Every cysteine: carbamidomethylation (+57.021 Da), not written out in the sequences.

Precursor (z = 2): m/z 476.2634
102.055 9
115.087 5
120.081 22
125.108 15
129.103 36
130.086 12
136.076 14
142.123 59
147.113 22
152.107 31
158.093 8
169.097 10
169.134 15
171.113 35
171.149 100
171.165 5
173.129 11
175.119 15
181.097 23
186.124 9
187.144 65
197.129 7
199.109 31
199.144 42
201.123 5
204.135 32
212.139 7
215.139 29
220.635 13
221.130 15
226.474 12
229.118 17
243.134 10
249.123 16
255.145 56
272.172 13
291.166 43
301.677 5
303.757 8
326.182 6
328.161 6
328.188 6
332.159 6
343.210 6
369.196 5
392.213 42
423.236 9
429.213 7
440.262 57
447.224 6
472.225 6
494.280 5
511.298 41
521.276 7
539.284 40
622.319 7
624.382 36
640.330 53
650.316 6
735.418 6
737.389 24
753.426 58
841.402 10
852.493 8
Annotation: y1 = 147.113; y2 = 204.135; y3 = 291.166; y4 = 392.213; y5 = 539.284; y6 = 640.330; y7 = 737.389; y7++ = 369.196; b2 = 215.139; y1-H2O = 129.103; y1-NH3 = 130.086; y2-H2O = 186.124; y5-H2O = 521.276; y6-H2O = 622.319; b2-H2O = 197.129; a2 = 187.144; int TPTF = 447.224; immonium F = 120.081
ID: LTPTFTSGK - 90%
Modifications: none; Share of listed intensity explained: 34%; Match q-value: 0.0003; Precursor neutral mass: 950.512 Da
Probably co-isolated: VVEIAPAPR, charge 2, m/z 476.28; its peaks: y1 = 175.119; b2 = 199.144; y2 = 272.172; b3 = 328.188; y3 = 343.210; y4 = 440.262; y5 = 511.298; y6 = 624.382; y7 = 753.426; y8 = 852.493

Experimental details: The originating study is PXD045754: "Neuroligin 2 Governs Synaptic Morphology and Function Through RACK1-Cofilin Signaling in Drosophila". The sample under study is from Drosophila melanogaster. Pull-down of protein complexes from Drosophila adult head lysates with GFP-Trap agarose or GST antibody plus Protein A/G agarose; trypsin digestion; LC-MS/MS on Q Exactive; searched against UniProt Drosophila proteins. Recorded for this sample: extract: affinity pull-down. Proteins were proteolysed with trypsin. Fragmentation was carried out by HCD, with Q Exactive as the instrument.